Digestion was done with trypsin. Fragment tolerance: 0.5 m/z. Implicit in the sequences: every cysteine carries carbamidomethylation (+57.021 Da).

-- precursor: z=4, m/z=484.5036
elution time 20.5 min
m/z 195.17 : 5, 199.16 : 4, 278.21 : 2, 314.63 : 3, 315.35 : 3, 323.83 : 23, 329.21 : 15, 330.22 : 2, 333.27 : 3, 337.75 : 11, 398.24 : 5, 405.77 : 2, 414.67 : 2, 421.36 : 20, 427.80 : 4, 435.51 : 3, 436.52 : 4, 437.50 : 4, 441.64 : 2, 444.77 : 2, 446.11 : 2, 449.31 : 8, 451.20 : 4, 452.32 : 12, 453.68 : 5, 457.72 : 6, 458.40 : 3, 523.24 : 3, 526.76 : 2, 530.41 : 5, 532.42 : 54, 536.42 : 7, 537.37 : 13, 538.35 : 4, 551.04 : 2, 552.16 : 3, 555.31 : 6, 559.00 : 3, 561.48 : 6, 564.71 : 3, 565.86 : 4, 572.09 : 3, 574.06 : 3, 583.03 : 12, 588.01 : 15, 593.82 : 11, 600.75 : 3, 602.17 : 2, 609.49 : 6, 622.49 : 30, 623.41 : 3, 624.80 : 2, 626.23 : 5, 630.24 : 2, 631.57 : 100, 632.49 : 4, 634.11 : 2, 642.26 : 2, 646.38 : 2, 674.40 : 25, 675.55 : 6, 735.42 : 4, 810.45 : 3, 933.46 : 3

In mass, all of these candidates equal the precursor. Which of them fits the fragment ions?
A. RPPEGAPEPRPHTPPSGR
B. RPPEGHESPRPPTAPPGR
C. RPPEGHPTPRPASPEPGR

The answer is C, RPPEGHPTPRPASPEPGR. Matched fragment ions of the b and y series: 6 for A, 15 for B and 20 for C.

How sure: almost certain
Fragment ions: {"y3": 329.21, "y4": 458.40, "y5": 555.31, "y6": 642.26, "y8": 810.45, "y10²⁺": 532.42, "y11²⁺": 583.03, "y12²⁺": 631.57, "y12³⁺": 421.36, "y17³⁺": 593.82, "b5": 537.37, "b6": 674.40, "b6²⁺": 337.75, "b9³⁺": 323.83, "y12-H2O²⁺": 622.49, "b3-H2O": 333.27, "a4": 452.32, "b17³⁺ or y17-H2O³⁺": 588.01, "b6 iso1": 675.55}